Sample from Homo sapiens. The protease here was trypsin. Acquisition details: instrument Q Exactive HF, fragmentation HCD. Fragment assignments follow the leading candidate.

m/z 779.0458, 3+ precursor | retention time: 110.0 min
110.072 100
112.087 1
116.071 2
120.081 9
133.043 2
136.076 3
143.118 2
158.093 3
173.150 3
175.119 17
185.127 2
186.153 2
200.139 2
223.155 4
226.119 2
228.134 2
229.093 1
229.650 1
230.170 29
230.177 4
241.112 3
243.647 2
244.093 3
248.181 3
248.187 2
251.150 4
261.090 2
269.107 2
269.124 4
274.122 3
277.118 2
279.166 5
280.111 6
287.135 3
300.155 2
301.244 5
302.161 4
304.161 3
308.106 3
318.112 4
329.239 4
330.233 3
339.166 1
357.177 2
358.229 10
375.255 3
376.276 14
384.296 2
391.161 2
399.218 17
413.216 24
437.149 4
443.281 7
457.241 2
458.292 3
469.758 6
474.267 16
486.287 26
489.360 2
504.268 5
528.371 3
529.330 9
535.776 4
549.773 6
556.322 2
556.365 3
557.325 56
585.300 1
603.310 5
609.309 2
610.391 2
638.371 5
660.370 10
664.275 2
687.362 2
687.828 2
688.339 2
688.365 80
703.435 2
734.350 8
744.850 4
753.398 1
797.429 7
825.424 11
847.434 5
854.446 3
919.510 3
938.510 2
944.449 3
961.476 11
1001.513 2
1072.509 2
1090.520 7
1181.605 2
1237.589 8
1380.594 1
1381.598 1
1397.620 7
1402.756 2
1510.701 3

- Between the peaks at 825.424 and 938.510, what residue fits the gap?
  gap=113.086; residue=leucine or isoleucine (L/I); residue mass=113.084

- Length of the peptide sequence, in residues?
  It contains 17 residues.

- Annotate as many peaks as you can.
  175.119: y1 | 304.161: y2 | 474.267: y4 | 603.310: y5 | 302.161: y5^2+ | 734.350: y6 | 847.434: y7 | 961.476: y8 | 1090.520: y9 | 1237.589: y10 | 1397.620: y11 | 1510.701: y12 | 358.229: b1 | 486.287: b2 | 557.325: b3 | 688.365: b4 | 825.424: b5 | 413.216: b5^2+ | 938.510: b6 | 469.758: b6^2+ | 549.773: b7^2+ | 687.828: b9^2+ | 744.850: b10^2+ | 158.093: y1-NH3 | 287.135: y2-NH3 | 457.241: y4-NH3 | 585.300: y5-H2O | 944.449: y8-NH3 | 1072.509: y9-H2O | 1380.594: y11-NH3 | 330.233: a1 | 458.292: a2 | 529.330: a3 | 660.370: a4 | 797.429: a5 | 200.139: int(NL-CO) | 223.155: int(HL-CO) | 228.134: int(NL) | 241.112: int(MH-CO) | 244.093: int(EN) | 251.150: int(HL) | 261.090: int(ME) | 269.107: int(MH) | 274.122: int(LC(cam)) | 277.118: int(FE) | 280.111: int(C(cam)F-CO) | 300.155: int(EGI) | 308.106: int(C(cam)F) | 318.112: int(MEG) | 339.166: int(ENL-H2O) | 357.177: int(ENL) | 391.161: int(FEN) | 437.149: int(C(cam)FE) | 110.072: imm. H | 112.087: imm. R-NH3 | 120.081: imm. F | 133.043: imm. C(cam) | 230.170: whole tag | 1381.598: y11-NH3 isotope

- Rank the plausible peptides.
  (tmt)-QQAMHLC(cam)FENLMEGIER (very high)

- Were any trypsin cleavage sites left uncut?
  It has none.